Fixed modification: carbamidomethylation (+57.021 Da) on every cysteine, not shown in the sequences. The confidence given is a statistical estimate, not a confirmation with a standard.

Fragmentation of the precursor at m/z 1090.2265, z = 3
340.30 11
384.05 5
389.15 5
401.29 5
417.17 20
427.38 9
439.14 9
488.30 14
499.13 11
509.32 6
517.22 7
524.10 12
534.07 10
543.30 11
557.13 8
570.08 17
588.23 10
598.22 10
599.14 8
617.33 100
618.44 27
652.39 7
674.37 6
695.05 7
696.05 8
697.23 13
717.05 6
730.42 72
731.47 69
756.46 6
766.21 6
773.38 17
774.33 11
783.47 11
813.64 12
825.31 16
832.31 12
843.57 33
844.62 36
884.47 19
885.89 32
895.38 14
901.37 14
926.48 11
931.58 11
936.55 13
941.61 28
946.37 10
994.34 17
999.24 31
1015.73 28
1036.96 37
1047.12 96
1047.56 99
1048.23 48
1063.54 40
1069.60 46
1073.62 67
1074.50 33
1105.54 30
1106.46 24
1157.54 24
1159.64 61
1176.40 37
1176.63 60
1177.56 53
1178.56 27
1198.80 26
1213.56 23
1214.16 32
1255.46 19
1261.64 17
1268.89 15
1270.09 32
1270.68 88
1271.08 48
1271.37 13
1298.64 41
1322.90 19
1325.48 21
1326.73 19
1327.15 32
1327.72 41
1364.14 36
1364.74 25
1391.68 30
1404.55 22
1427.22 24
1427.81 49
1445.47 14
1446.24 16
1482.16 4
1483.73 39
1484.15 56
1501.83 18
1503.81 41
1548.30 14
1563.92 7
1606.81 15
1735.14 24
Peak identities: 417.17 y(3) +IER, 488.30 y(4) +A, 617.33 y(5) +E, 730.42 y(6) +L, 843.57 y(7) +L, 1198.80 y(10) +LEL, 884.47 y(16)^2+, 1047.12 y(19)^2+ +PDL, 1364.14 y(26)^2+, 1606.81 y(31)^2+, 543.30 b(6), 901.37 b(10), 1105.54 b(12) +GF, 1176.63 b(13) +A, 695.05 b(15)^2+ +PD, 1501.83 b(16) +L, 1157.54 b(24)^2+, 1270.09 b(26)^2+ +LL, 1327.15 b(27)^2+ +L, 1391.68 b(28)^2+ +E, 1322.90 y(12)-18, 1268.89 y(24)-18^2+, 1213.56 b(25)^2+ or y(23)^2+, 1483.73 b(30)^2+ or b(16)-18, 618.44 y(5) iso1, 1106.46 b(12) iso1, 1177.56 b(13) iso1
Possible sequences:
* GLATTVGDEGGFAPDLPSNEAALELLLEAIER 90%
PTMs: none
Molecular formula: C143H230N36O51
Theoretical neutral mass: 3267.6511 Da
Precursor mass error: +2.0 ppm
Matched intensity: 34%
Source protein: Enolase (eno, A0A1E7YMS9)
Protein positions: 196-227
Protein's organism: Acidithiobacillus caldus
Precursor neutral mass: 3267.658 Da
Order not shown by the fragments: L2-V6, G7-G10, G11-F12, P14-D15, P17-A22, L23-E24, I30-R32

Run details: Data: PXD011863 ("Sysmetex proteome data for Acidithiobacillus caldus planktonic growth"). This one is from Acidithiobacillus caldus. Experimental condition: material: planktonic cells. Cleaved with trypsin. Instrument | LTQ Orbitrap Elite. Fragment m/z values are accurate only to about 0.5.